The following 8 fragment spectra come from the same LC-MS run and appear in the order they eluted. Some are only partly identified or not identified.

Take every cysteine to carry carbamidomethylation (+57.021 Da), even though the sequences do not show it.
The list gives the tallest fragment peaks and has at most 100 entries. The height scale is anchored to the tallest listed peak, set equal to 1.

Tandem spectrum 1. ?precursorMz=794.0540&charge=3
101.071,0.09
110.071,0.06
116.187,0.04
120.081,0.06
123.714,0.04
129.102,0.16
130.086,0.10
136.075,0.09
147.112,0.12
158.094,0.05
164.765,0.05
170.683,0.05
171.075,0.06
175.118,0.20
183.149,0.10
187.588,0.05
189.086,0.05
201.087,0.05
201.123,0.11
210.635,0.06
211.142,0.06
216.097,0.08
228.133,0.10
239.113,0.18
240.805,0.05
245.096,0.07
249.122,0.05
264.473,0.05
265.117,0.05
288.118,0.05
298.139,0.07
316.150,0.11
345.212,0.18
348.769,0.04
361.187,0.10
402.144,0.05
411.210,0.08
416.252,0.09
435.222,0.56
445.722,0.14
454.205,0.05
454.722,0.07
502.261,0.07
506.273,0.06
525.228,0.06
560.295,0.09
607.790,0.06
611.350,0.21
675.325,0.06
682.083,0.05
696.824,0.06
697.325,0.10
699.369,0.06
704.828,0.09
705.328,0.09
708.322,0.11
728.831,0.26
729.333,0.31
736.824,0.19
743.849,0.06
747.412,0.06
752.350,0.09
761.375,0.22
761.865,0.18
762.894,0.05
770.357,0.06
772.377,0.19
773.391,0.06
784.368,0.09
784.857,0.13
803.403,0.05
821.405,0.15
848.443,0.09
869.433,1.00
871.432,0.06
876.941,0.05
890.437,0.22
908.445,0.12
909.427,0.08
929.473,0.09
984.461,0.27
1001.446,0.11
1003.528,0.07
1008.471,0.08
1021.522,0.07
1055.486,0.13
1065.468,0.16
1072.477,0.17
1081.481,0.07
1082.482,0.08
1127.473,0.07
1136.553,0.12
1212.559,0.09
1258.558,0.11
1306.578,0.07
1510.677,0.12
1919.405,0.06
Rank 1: HTPGISDLSLDSTADPPDGSAPTK as its M+1 isotope
Certainty: high
Molecular formula: C100H159N27O40
Neutral mass: 2379.140 Da (M+1 peak)
Annotated peaks: 110.071 is imm. H, 129.102 is y1-H2O, 130.086 is y1-NH3, 147.112 is y1, 171.075 is int. ST-H2O, 189.086 is int. ST, 201.123 is int. IS, 216.097 is int. GSA, 239.113 is b2, 288.118 is int. TAD, 298.139 is int. ISD-H2O, 316.150 is int. ISD, 345.212 is y3, 411.210 is b8(2+), 416.252 is y4, 435.222 is y9(2+), 445.722 is b9-H2O(2+), 454.722 is b9(2+), 502.261 is b10-H2O(2+), 506.273 is b5, 525.228 is int. PPDGSA, 560.295 is y6, 675.325 is y7, 708.322 is b7, 772.377 is y8, 803.403 is b8-H2O, 821.405 is b8, 869.433 is y9, 890.437 is b9-H2O, 908.445 is b9, 984.461 is y10, 1003.528 is b10-H2O, 1021.522 is b10, 1055.486 is y11, 1136.553 is b11, 1510.677 is b15

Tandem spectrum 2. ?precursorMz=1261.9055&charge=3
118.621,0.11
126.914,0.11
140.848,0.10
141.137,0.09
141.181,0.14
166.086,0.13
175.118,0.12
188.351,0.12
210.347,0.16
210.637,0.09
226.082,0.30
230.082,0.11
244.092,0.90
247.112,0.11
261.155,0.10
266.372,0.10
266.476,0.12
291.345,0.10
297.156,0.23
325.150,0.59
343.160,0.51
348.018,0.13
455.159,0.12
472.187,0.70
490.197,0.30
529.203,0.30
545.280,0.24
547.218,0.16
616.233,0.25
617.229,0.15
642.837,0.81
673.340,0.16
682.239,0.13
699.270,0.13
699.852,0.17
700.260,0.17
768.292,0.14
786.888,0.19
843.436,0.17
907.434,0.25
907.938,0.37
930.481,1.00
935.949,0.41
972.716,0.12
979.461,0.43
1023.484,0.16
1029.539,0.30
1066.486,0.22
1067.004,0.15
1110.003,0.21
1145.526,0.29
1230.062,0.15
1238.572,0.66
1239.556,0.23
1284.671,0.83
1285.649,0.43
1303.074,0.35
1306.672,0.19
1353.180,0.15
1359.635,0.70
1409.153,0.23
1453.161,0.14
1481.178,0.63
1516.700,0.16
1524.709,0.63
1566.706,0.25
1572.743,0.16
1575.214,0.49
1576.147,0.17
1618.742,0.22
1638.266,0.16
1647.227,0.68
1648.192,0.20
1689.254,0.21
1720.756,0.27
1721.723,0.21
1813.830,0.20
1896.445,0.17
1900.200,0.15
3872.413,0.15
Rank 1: ENVM[Oxidation]GSTSGSVLEGEASSSSGPGSSSNPSAVSGLQHFNK as its M+1 isotope
Certainty: very high
Molecular formula: C153H244N46O64S
Neutral mass: 3782.695 Da (M+1 peak)
Annotated peaks: 226.082 is b2-H2O, 244.092 is b2, 247.112 is int. VM[Oxidation], 261.155 is y2, 325.150 is b3-H2O, 343.160 is b3, 472.187 is b4-H2O, 490.197 is b4, 529.203 is b5-H2O, 545.280 is y4, 547.218 is b5, 616.233 is b6-H2O, 617.229 is b6-NH3, 642.837 is y12(2+), 673.340 is y5, 699.852 is y13(2+), 786.888 is y15(2+), 843.436 is y7, 907.434 is y18(2+), 907.938 is y18(2+) isotope, 930.481 is y8, 935.949 is y19(2+), 979.461 is y20(2+), 1029.539 is y9, 1066.486 is y22(2+), 1110.003 is y23(2+), 1145.526 is y24(2+), 1230.062 is y26-NH3(2+), 1238.572 is y26(2+), 1284.671 is y12, 1303.074 is y27(2+), 1359.635 is y28(2+), 1409.153 is y29(2+), 1481.178 is y31(2+), 1524.709 is y32(2+), 1566.706 is y33-NH3(2+), 1572.743 is y15, 1575.214 is y33(2+), 1618.742 is y34(2+), 1638.266 is y35-H2O(2+), 1647.227 is y35(2+), 1720.756 is y36(2+), 1721.723 is b18-NH3

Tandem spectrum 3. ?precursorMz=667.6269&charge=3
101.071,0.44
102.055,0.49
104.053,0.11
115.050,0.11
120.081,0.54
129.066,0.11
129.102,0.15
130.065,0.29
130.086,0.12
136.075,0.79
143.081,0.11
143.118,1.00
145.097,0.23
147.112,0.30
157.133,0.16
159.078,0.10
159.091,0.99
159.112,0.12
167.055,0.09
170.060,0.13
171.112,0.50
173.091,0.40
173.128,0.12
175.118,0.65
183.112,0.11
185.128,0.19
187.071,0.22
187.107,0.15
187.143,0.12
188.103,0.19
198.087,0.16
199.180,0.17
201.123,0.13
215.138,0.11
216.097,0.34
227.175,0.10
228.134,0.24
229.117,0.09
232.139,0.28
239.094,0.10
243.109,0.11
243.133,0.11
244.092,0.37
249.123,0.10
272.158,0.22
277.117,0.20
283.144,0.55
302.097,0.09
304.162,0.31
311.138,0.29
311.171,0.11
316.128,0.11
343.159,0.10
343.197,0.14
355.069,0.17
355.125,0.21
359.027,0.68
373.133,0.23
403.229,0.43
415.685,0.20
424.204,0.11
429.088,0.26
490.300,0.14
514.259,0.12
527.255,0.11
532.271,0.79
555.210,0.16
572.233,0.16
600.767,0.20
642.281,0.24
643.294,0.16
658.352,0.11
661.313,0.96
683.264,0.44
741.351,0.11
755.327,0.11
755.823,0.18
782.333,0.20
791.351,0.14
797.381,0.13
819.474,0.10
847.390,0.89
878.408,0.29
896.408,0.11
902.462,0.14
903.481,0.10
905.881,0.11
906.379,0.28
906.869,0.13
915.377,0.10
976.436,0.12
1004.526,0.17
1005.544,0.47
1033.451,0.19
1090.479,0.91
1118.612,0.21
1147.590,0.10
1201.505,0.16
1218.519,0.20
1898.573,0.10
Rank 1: YFEDQVQGGEWEEVER as its M+1 isotope
Certainty: very high
Molecular formula: C88H122N22O32
Neutral mass: 1999.859 Da (M+1 peak)
Annotated peaks: 101.071 is imm. Q, 102.055 is imm. E, 115.050 is int. GG, 120.081 is imm. F, 136.075 is imm. Y, 159.078 is int. GE-CO, 159.091 is imm. W, 175.118 is y1, 187.071 is int. GE, 201.123 is int. EV-CO, 216.097 is int. DQ-CO, 228.134 is int. QV, 229.117 is int. EV, 243.109 is int. QGG, 244.092 is int. DQ, 249.123 is int. FE-CO, 277.117 is int. FE, 283.144 is a2, 304.162 is y2, 311.138 is b2, 316.128 is int. EW, 343.159 is int. DQV, 355.125 is int. EDQ-H2O, 373.133 is int. EDQ, 403.229 is y3, 415.685 is y6-NH3(2+), 424.204 is y6(2+), 514.259 is y4-H2O, 532.271 is y4, 555.210 is b4, 600.767 is y10-H2O(2+), 643.294 is y5-H2O, 661.313 is y5, 683.264 is b5, 782.333 is b6, 847.390 is y6, 976.436 is y7, 1033.451 is y8, 1090.479 is y9, 1201.505 is y10-NH3, 1218.519 is y10

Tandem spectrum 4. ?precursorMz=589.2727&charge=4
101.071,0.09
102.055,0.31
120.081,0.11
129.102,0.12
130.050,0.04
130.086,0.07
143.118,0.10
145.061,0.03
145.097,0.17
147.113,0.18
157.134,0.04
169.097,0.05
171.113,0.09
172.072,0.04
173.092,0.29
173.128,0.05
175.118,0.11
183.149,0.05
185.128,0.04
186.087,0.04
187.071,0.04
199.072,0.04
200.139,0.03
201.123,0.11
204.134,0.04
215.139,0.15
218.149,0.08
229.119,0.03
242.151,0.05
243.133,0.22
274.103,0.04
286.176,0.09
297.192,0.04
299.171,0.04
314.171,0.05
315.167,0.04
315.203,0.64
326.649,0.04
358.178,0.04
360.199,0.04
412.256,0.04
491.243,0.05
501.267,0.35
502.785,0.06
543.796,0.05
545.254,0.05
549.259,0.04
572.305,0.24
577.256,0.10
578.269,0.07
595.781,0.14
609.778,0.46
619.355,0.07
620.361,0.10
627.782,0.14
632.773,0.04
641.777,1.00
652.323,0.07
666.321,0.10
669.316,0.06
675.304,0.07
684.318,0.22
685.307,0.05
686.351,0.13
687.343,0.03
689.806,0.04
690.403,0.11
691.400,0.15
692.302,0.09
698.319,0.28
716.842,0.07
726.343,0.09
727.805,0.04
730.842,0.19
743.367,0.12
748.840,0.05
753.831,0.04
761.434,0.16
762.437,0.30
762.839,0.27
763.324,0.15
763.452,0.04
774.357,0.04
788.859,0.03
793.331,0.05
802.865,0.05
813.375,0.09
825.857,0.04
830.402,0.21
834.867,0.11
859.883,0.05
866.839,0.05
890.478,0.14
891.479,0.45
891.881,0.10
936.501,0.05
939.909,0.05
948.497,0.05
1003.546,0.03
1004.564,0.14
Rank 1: LGIQPIM[Oxidation]MSAGELESGNAGEPAK with a calcium ion in place of two protons (+37.947 Da); the site is not settled
Certainty: low
Next best: LGIQPIMM[Oxidation]SAGELESGNAGEPAK + a calcium ion in place of two protons (+37.947 Da) (site open) (very low)
Too few site-determining ions to place the modification firmly.
Neutral mass: 2353.062 Da
Annotated peaks under the best match: 101.071 is imm. Q, 102.055 is imm. E, 129.102 is y1-H2O, 130.086 is y1-NH3, 143.118 is a2, 147.113 is y1, 171.113 is b2, 200.139 is y2-H2O, 201.123 is y2-NH3, 218.149 is y2, 274.103 is int. ESG, 297.192 is y3-H2O, 299.171 is int. GIQ, 315.203 is y3, 358.178 is int. PIM[Oxidation], 412.256 is b4, 501.267 is y5, 572.305 is y6, 669.316 is y7-NH3, 686.351 is y7, 726.343 is y8-NH3, 727.805 is y15(2+), 743.367 is y8, 793.331 is y16(2+), 813.375 is y9-NH3, 830.402 is y9, 866.839 is y17(2+)

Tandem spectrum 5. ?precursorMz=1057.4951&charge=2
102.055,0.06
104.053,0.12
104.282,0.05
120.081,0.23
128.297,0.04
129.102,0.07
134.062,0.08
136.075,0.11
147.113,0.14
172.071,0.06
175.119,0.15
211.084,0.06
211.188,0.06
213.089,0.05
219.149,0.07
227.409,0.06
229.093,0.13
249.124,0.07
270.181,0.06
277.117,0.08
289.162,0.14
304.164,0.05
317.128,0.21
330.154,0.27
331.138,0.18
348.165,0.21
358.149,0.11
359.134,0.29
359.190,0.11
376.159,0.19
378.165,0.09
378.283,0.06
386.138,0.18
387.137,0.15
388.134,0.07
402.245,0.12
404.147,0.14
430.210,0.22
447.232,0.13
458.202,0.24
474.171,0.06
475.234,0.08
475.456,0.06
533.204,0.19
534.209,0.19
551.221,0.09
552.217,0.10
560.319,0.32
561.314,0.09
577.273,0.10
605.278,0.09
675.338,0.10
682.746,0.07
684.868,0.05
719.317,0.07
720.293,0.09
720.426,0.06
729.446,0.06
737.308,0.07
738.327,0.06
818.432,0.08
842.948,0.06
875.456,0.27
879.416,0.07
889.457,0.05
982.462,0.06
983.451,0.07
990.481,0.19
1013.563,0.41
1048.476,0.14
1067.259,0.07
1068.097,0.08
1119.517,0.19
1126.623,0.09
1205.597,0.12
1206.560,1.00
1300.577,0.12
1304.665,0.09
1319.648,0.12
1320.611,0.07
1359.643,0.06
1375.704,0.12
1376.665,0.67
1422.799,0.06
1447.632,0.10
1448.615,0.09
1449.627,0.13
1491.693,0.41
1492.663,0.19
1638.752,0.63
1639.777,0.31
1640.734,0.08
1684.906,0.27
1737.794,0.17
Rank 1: GNGFVFDGISEDSLDSALNR as its M+1 isotope
Certainty: very high
Molecular formula: C90H137N25O34
Neutral mass: 2112.976 Da (M+1 peak)
Annotated peaks: 102.055 is imm. E, 120.081 is imm. F, 172.071 is b2, 175.119 is y1, 211.084 is b3-H2O, 229.093 is b3, 289.162 is y2, 304.164 is int. GFV, 348.165 is a4, 358.149 is b4-H2O, 359.134 is b4-NH3, 376.159 is b4, 402.245 is y3, 447.232 is a5, 458.202 is b5-NH3, 475.234 is b5, 560.319 is y5, 605.278 is b6-NH3, 675.338 is y6, 719.317 is b7-H2O, 720.293 is b7-NH3, 875.456 is y8, 990.481 is y9, 1048.476 is prec-NH3(2+), 1119.517 is y10, 1206.560 is y11, 1319.648 is y12, 1359.643 is y13-NH3, 1376.665 is y13, 1491.693 is y14, 1638.752 is y15

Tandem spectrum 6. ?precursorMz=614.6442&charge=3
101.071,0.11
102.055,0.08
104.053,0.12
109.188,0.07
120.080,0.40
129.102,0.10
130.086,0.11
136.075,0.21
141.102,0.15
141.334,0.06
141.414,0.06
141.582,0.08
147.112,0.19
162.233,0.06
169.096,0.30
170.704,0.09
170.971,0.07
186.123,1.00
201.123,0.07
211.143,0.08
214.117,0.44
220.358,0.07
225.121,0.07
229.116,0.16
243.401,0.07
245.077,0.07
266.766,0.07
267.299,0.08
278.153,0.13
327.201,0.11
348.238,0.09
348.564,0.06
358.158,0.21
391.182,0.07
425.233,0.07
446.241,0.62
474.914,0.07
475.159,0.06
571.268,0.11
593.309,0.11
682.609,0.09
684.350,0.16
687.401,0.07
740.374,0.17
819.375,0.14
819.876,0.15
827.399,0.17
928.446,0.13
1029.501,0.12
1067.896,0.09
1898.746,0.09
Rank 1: NVLDELQTTSFFPAMK as its M+1 isotope
Certainty: very high
Molecular formula: C83H129N19O26S
Neutral mass: 1840.911 Da (M+1 peak)
Annotated peaks: 101.071 is imm. Q, 102.055 is imm. E, 104.053 is imm. M, 120.080 is imm. F, 129.102 is y1-H2O, 130.086 is y1-NH3, 141.102 is int. PA-CO, 147.112 is y1, 169.096 is int. PA, 186.123 is a2, 201.123 is int. LD-CO, 214.117 is b2, 229.116 is int. LD, 245.077 is int. DE, 278.153 is y2, 327.201 is b3, 358.158 is int. LDE, 446.241 is y4, 571.268 is b5, 593.309 is y5, 684.350 is b6, 740.374 is y6, 827.399 is y7, 928.446 is y8, 1029.501 is y9

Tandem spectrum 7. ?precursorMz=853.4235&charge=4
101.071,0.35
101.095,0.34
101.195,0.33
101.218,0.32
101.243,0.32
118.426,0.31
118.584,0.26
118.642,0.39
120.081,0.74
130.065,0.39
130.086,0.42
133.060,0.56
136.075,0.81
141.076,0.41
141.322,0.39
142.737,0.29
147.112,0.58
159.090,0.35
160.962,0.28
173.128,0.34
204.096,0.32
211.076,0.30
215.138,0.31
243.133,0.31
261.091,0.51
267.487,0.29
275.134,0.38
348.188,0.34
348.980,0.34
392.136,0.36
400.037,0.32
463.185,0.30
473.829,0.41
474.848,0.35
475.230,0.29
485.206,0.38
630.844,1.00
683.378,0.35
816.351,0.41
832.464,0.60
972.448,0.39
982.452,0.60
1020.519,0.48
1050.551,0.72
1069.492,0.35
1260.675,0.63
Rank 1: EIMEMVAPAGPMYQAGTLSGNPLAM[Oxidation]TAGIETLK as its M+2 isotope
Certainty: low
Neutral mass: 3409.665 Da (M+2 peak)
Annotated peaks: 101.071 is imm. Q, 130.086 is y1-NH3, 136.075 is imm. Y, 147.112 is y1, 215.138 is a2, 243.133 is b2, 485.206 is b4-H2O, 630.844 is y12(2+), 832.464 is y8, 972.448 is b9, 1050.551 is y10, 1260.675 is y12

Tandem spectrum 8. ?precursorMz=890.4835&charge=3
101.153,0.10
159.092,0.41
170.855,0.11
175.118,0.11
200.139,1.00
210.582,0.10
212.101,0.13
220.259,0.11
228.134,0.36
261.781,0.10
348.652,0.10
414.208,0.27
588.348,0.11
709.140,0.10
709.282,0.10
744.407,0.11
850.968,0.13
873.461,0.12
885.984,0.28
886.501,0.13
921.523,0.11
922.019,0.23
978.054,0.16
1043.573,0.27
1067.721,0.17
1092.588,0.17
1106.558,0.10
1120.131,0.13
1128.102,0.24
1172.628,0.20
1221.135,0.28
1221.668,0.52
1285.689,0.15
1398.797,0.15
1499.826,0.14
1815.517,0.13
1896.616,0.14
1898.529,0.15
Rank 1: NIWANDLAASLTLLEGLVADLGKDR as its M+1 isotope
Certainty: very high
Molecular formula: C118H194N32O38
Neutral mass: 2668.429 Da (M+1 peak)
Annotated peaks: 159.092 is imm. W, 175.118 is y1, 200.139 is a2, 228.134 is b2, 414.208 is b3, 588.348 is y5, 873.461 is y8, 885.984 is y17(2+), 921.523 is y18(2+), 922.019 is y18(2+) isotope, 978.054 is y19(2+), 1043.573 is y10, 1092.588 is y21(2+), 1128.102 is y22(2+), 1172.628 is y11, 1221.135 is y23(2+), 1285.689 is y12, 1398.797 is y13, 1499.826 is y14

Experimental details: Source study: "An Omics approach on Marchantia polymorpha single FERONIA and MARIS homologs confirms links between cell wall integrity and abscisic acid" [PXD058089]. Sample origin: Marchantia polymorpha. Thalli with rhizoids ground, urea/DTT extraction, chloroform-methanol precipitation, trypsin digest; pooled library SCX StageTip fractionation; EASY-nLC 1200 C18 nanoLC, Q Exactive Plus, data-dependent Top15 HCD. Sample details: run type: fraction series; material: thallus with rhizoids; pooled conditions: Tak-1, Tak-2, Mpfer-1, Mpmri-1; extract: strong cation exchange fractionation; fraction: SCX fraction 6. Proteolysis was carried out with trypsin. Fragmentation by HCD; spectra measured on Q Exactive Plus.